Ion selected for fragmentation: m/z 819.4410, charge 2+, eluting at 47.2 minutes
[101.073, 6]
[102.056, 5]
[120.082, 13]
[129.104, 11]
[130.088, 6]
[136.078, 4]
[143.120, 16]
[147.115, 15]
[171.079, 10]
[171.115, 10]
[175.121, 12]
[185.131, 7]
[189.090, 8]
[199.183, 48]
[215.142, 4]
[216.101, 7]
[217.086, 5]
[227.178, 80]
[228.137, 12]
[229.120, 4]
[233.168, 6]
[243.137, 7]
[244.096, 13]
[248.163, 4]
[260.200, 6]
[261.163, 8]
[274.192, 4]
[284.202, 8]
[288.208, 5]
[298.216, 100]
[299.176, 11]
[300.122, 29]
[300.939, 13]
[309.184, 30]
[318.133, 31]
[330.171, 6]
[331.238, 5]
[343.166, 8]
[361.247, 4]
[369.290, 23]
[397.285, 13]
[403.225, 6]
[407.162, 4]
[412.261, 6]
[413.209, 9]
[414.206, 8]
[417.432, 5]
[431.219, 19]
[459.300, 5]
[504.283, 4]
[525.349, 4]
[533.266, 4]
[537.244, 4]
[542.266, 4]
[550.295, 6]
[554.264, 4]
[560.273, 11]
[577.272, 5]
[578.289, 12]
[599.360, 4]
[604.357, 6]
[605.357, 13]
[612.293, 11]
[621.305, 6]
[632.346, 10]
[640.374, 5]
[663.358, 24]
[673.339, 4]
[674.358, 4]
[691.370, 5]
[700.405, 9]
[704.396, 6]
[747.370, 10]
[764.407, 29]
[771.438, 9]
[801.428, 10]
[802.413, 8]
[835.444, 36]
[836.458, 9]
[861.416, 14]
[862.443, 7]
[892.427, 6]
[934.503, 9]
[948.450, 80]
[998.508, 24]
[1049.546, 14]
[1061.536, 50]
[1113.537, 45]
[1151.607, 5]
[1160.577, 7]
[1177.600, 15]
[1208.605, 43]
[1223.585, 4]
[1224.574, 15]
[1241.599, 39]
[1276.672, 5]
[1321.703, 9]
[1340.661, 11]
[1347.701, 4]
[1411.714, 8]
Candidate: LLAVQDYATGM(+15.99)QALK [0.99]
Modified residues: oxidation on M11
Elemental formula: C72H120N18O23S
Calculated monoisotopic mass: 1636.8494 Da
Precursor mass error: +11.0 ppm
Intensity explained: 54%
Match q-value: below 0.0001
Residues whose order the peaks leave open: G10-M11
Ion assignments: Imm-Q = 101.073, y1-H2O = 129.104, y1-NH3 = 130.088, Imm-Y = 136.078, internal AV-CO = 143.120, y1 = 147.115, internal AV = 171.115, internal LA = 185.131, a2 = 199.183, internal QD-CO = 216.101, b2 = 227.178, internal VQ = 228.137, internal QD = 244.096, y2 = 260.200, internal LAV = 284.202, b3 = 298.216, internal AVQ = 299.176, y3 = 331.238, internal VQD = 343.166, a4 = 369.290, b4 = 397.285, internal QDY = 407.162, internal LAVQ = 412.261, internal AVQD = 414.206, y4 = 459.300, b5 = 525.349, y6-CH4SO = 599.360, y11-H2O^2 = 612.293, y11^2 = 621.305, b6 = 640.374, y6 = 663.358, y7-CH4SO = 700.405, y7 = 764.407, y8 = 835.444, y9 = 998.508, y10-CH4SO = 1049.546, y10 = 1113.537, y11-CH4SO = 1177.600, y11-H2O = 1223.585, y11-NH3 = 1224.574, y11 = 1241.599, y12-CH4SO = 1276.672, y12 = 1340.661, y13-CH4SO = 1347.701, y13 = 1411.714
Further peaks fit a co-eluting peptide: TSELFISNDQSELR, 2+, precursor 819.91. Ions: y1 = 175.121, b2 = 189.090, y2 = 288.208, b3 = 318.133, b4 = 431.219, y4 = 504.283, b5 = 578.289, y5 = 632.346, y6 = 747.370, y7 = 861.416, y8 = 948.450, y9 = 1061.536, y10 = 1208.605

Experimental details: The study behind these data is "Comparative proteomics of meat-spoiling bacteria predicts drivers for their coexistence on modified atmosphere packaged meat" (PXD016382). Recorded for this sample: material: bacterial cells; medium: meat simulation medium; time: exponential growth phase. Proteins were cut into peptides with trypsin. These are HCD spectra acquired on Q Exactive HF-X.